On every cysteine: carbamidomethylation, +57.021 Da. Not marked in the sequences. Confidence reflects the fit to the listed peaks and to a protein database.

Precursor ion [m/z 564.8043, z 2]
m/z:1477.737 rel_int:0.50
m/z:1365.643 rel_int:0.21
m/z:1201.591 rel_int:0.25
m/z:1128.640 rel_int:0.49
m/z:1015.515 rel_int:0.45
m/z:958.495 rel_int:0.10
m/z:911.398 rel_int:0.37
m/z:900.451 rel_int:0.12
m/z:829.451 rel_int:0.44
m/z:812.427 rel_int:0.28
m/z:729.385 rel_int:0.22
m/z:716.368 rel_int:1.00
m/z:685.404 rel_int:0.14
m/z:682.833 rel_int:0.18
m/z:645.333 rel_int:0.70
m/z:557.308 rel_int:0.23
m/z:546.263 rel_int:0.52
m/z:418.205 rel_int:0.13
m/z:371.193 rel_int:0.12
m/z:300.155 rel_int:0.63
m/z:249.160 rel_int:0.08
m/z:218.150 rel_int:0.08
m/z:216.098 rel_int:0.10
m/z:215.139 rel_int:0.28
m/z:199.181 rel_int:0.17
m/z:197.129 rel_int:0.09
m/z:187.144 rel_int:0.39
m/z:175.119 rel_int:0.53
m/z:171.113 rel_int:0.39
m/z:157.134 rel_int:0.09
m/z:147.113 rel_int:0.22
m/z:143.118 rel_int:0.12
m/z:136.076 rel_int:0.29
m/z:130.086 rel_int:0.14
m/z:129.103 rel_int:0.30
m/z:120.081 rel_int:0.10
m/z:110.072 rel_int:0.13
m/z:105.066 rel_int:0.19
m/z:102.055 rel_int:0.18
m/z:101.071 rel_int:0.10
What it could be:
* LGELAVQQDR [99%]
Mods: none; Monoisotopic mass: 1127.5935 Da; Error: +0.5 ppm; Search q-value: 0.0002; Measured neutral mass: 1127.594 Da; Order taken from the database: Q8-D9
Annotation:
imm Q: 101.071
imm E: 102.055
a2: 143.118
b2: 171.113
y1: 175.119
b3: 300.155
internal GELA: 371.193
y3: 418.205
y4: 546.263
y5: 645.333
y6: 716.368
y7-NH3: 812.427
y7: 829.451
y8: 958.495
y9: 1015.515

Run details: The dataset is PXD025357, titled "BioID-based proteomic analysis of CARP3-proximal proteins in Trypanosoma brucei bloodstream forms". Source organism: Trypanosoma brucei. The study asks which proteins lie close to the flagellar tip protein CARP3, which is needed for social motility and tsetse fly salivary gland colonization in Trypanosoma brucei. Proteins were proteolysed with trypsin. What were the spectra measured on? Q Exactive. These are deconvoluted peaks, so an ion of higher charge, the precursor included, can appear at its 1+ m/z.